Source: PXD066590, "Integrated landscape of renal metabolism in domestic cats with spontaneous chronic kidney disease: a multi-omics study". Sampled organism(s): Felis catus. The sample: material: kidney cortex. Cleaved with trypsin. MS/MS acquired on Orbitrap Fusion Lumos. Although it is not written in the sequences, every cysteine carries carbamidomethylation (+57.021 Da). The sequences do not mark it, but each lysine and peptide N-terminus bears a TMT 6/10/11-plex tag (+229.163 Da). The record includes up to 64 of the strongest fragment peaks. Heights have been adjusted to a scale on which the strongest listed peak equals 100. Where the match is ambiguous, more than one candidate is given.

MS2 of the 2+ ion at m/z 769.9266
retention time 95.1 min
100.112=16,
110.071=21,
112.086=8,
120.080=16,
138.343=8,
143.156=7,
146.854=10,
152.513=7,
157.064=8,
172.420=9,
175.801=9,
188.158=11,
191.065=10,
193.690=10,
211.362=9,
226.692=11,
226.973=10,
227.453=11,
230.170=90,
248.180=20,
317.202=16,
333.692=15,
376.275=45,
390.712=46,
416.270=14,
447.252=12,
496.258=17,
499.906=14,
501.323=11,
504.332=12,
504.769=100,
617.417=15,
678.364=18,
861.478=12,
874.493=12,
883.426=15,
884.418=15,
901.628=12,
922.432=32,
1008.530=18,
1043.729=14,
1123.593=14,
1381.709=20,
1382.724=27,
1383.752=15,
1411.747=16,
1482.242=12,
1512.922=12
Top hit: SVFDEDLQK
Posterior probability: 99%
PTMs: only the fixed ones
Molecular formula: C63[13C]8H113N13[15N]2O22
Theoretical neutral mass: 1537.8394 Da
Mass error: -0.5 ppm
Explained intensity: 31%
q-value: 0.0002
Source protein: Protein phosphatase 1 regulatory subunit 21 (PPP1R21, A0ABI7X8P7)
Organism: Felis catus
Measured neutral mass: 1537.839 Da
Matched peaks:
120.080,imm(F)
230.170,whole tag
317.202,b1
376.275,y1
416.270,b2
504.332,y2
617.417,y3
678.364,b4
861.478,y5
922.432,b6